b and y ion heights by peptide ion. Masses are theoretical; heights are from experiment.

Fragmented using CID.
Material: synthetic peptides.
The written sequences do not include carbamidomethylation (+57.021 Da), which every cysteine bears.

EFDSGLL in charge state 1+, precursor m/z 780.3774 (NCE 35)
389.239 3 y4 / 392.145 3 b3 / 479.177 2 b4 / 504.266 3 y5 / 536.199 8 b5 / 649.283 100 b6 /
651.335 2 y6

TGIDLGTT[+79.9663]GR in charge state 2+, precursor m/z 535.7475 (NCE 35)
159.076 3 b2 / 175.119 2 y1 / 232.140 9 y2 / 272.160 14 b3 / 286.115 3 y5^2 / 342.657 5 y6^2 /
387.187 44 b4 / 400.171 2 y7^2 / 413.154 8 y3 / 456.713 19 y8^2 / 485.224 6 y9^2 / 500.271 44 b5 /
514.202 18 y4 / 557.293 4 b6 / 571.224 100 y5 / 658.341 4 b7 / 684.308 42 y6 / 799.335 63 y7 /
912.419 5 y8

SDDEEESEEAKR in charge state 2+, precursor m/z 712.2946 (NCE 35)
303.214 3 y2 / 318.093 8 b3 / 374.251 19 y3 / 424.709 2 y7^2 / 447.136 7 b4 / 489.230 6 y8^2 /
503.294 19 y4 / 553.752 34 y9^2 / 576.178 7 b5 / 611.265 100 y10^2 / 632.336 16 y5 / 668.779 7 y11^2 /
719.368 31 y6 / 848.411 42 y7 / 921.296 4 b8 / 977.453 32 y8 / 1050.338 5 b9 / 1106.496 5 y9 /
1121.375 4 b10 / 1221.523 2 y10

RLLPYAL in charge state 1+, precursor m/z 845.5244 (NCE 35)
270.192 10 b2 / 366.202 52 y3 / 383.277 38 b3 / 463.255 73 y4 / 480.329 4 b4 / 576.339 21 y5 /
643.393 35 b5 / 689.423 3 y6 / 714.430 100 b6

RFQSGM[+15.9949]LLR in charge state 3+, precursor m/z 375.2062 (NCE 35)
175.119 21 y1 / 201.147 12 y3^2 / 216.621 13 b3^2 / 260.137 6 b4^2 / 274.665 25 y4^2 / 288.203 44 y2 /
303.176 23 y5^2 / 304.177 12 b2 / 346.692 13 y6^2 / 362.166 85 b6^2 / 401.287 100 y3 / 410.721 8 y7^2 /
418.708 23 b7^2 / 432.235 15 b3 / 475.250 8 b8^2 / 484.255 2 y8^2 / 519.267 10 b4 / 548.323 42 y4 /
576.289 21 b5 / 605.344 10 y5 / 692.376 8 y6 / 723.324 6 b6

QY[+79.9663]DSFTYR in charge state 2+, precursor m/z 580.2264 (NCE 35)
175.119 5 y1 / 338.182 57 y2 / 372.096 8 b2 / 439.230 100 y3 / 487.122 6 b3 / 516.197 2 y7^2 /
574.154 2 b4 / 586.298 30 y4 / 673.330 20 y5 / 721.223 3 b5 / 788.357 24 y6 / 985.334 1 b7 /
1031.387 2 y7

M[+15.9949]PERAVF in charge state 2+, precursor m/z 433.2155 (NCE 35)
166.086 57 y1 / 245.095 5 b2 / 265.155 7 y2 / 265.623 2 b4^2 / 301.142 36 b5^2 / 311.171 1 y5^2 /
336.192 2 y3 / 350.676 100 b6^2 / 359.698 16 y6^2 / 374.138 4 b3 / 492.293 7 y4 / 530.239 2 b4 /
601.276 31 b5 / 621.336 12 y5 / 700.345 78 b6 / 718.388 13 y6

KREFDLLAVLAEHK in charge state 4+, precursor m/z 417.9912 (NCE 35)
143.105 4 b2^2 / 147.113 2 y1 / 242.629 14 y4^2 / 281.161 1 b4^2 / 284.172 15 y2 / 285.203 4 b2 /
294.180 3 y8^3 / 299.171 48 y5^2 / 325.187 3 b8^3 / 331.875 3 y9^3 / 338.674 9 b5^2 / 348.706 8 y6^2 /
358.210 3 b9^3 / 370.217 4 y10^3 / 384.224 14 y7^2 / 395.216 38 b6^2 / 440.766 16 y8^2 / 451.758 13 b7^2 /
484.251 100 y4 / 487.277 65 b8^2 / 497.308 18 y9^2 / 508.284 11 b13^3 / 514.288 15 y13^3 / 536.811 86 b9^2 /
554.822 7 y10^2 / 561.314 3 b4 / 593.353 26 b10^2 / 597.336 55 y5 / 628.872 4 b11^2 / 676.341 2 b5 /
693.393 5 b12^2 / 696.404 5 y6 / 767.441 2 y7 / 789.425 2 b6 / 902.509 2 b7 / 973.547 1 b8

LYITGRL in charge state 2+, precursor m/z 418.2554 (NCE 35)
277.155 59 b2 / 280.182 2 y5^2 / 288.203 2 y2 / 345.224 15 y3 / 352.708 4 b6^2 / 361.713 4 y6^2 /
390.239 18 b3 / 446.272 31 y4 / 491.286 9 b4 / 559.356 100 y5 / 704.409 2 b6 / 722.420 3 y6

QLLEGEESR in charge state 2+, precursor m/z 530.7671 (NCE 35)
175.119 2 y1 / 242.150 9 b2 / 262.151 14 y2 / 353.654 2 y6^2 / 355.234 9 b3 / 391.194 30 y3 /
410.196 23 y7^2 / 466.738 4 y8^2 / 484.277 8 b4 / 520.236 6 y4 / 577.258 100 y5 / 670.341 1 b6 /
706.300 54 y6 / 799.383 4 b7 / 819.384 35 y7 / 932.468 1 y8

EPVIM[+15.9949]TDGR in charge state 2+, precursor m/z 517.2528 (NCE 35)
232.140 19 y2 / 298.129 2 y5^2 / 347.167 21 y3 / 354.671 46 y6^2 / 404.205 48 y7^2 / 439.255 10 b4 /
448.215 100 y4 / 595.250 100 y5 / 708.334 40 y6 / 802.365 8 b7 / 807.403 6 y7